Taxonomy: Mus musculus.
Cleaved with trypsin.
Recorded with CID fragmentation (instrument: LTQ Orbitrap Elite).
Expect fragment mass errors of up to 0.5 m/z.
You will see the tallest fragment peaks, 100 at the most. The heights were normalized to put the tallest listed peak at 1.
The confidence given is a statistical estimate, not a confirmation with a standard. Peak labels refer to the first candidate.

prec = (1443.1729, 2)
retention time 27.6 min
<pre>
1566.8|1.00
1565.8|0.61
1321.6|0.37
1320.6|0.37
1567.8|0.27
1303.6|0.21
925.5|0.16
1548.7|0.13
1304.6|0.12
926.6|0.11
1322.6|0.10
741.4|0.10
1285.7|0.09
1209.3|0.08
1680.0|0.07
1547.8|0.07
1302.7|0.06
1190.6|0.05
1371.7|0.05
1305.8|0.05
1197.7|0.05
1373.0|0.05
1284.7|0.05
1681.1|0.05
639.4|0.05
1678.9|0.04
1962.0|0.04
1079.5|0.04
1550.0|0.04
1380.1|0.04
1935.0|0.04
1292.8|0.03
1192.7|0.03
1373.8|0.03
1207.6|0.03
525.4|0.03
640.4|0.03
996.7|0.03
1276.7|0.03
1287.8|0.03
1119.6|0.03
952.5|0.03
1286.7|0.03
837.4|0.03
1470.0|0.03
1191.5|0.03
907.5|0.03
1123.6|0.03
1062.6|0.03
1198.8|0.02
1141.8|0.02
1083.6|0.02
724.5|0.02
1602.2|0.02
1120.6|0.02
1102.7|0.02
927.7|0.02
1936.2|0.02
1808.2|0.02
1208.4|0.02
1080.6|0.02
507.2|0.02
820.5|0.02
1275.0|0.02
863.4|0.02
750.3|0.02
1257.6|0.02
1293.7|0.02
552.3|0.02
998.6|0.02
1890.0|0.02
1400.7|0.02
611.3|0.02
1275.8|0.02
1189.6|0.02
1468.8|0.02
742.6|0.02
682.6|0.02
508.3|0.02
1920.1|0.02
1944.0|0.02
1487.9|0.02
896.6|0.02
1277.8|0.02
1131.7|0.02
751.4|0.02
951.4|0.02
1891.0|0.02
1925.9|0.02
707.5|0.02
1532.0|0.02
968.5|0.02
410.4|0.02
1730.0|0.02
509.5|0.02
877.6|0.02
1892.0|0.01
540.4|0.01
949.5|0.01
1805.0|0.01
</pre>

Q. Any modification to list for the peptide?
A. No modifications to list.

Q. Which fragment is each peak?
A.
y(17): 1565.8
b(12) iso1: 1321.6
b(12): 1320.6
b(12)-NH3: 1303.6
y(9): 925.5
y(17)-NH3: 1548.7
b(12)-NH3 iso1: 1304.6
y(9) iso1: 926.6
y(7): 741.4
y(17)-H2O: 1547.8
b(12)-H2O: 1302.7
b(11)-NH3: 1190.6
y(15): 1371.7
y(13): 1197.7
y(14): 1284.7
b(6): 639.4
y(18): 1678.9
b(10): 1079.5
y(20): 1935.0
a(12): 1292.8
b(11): 1207.6
b(5): 525.4
y(10): 996.7
b(8): 837.4
b(11)-NH3 iso1: 1191.5
y(9)-H2O: 907.5
y(12)-NH3: 1123.6
b(10)-NH3: 1062.6
y(13) iso1: 1198.8
y(11): 1083.6
y(7)-NH3: 724.5
y(20) iso1: 1936.2
b(11) iso1: 1208.4
b(10) iso1: 1080.6
b(5)-H2O: 507.2
b(11)-H2O: 1189.6
y(7) iso1: 742.6
b(9): 951.4

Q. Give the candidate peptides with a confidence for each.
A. SNHADNPTNQQLPPSSGGSAPSPSPSPTR (99%)

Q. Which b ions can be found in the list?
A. b5, b6, b8, b9, b10, b11 and b12.

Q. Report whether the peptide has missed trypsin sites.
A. No site was missed.

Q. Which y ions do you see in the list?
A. y7, y9, y10, y11, y13, y14, y15, y17, y18 and y20.